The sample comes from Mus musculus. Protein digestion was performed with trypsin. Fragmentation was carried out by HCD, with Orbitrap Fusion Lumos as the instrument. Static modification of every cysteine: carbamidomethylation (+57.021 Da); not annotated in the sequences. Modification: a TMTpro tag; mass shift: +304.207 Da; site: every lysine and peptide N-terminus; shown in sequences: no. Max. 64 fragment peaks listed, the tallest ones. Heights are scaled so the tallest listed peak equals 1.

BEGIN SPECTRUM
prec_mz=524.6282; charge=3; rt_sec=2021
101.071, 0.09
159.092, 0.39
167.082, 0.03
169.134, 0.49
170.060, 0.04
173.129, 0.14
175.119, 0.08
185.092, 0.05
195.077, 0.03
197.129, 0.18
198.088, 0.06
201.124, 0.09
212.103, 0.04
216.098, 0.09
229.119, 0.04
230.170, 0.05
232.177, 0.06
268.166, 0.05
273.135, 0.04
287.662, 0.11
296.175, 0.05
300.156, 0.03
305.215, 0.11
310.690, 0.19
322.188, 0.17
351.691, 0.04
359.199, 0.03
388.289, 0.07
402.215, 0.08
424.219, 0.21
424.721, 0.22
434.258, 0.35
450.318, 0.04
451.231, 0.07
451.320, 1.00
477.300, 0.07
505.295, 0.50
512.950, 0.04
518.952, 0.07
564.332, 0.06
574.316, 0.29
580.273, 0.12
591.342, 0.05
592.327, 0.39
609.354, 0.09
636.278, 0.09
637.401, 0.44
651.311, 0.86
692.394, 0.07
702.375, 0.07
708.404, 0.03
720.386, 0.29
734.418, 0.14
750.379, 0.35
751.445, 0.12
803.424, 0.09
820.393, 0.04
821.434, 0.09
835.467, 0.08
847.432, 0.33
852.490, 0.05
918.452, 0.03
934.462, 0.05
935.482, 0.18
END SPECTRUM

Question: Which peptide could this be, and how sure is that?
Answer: EASQTNWK
Confidence: 99%

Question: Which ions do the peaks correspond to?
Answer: imm(Q) = 101.071, imm(W) = 159.092, internal-SQ-H2O = 198.088, internal-SQ = 216.098, cleaved tag = 305.215, y2-NH3++ = 310.690, b1+ = 434.258, y1+ = 451.320, a2+ = 477.300, b2+ = 505.295, precursor-NH3+++ = 518.952, a3+ = 564.332, b3-H2O+ = 574.316, b3+ = 592.327, y2+ = 637.401, a4+ = 692.394, b4-H2O+ = 702.375, b4+ = 720.386, y3-NH3+ = 734.418, y3+ = 751.445, b5-H2O+ = 803.424, b5+ = 821.434, y4-NH3+ = 835.467, y4+ = 852.490, b6-NH3+ = 918.452, b6+ = 935.482

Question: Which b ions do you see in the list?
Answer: b1, b2, b3, b4, b5 and b6.

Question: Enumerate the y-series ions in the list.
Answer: y1, y2, y3 and y4.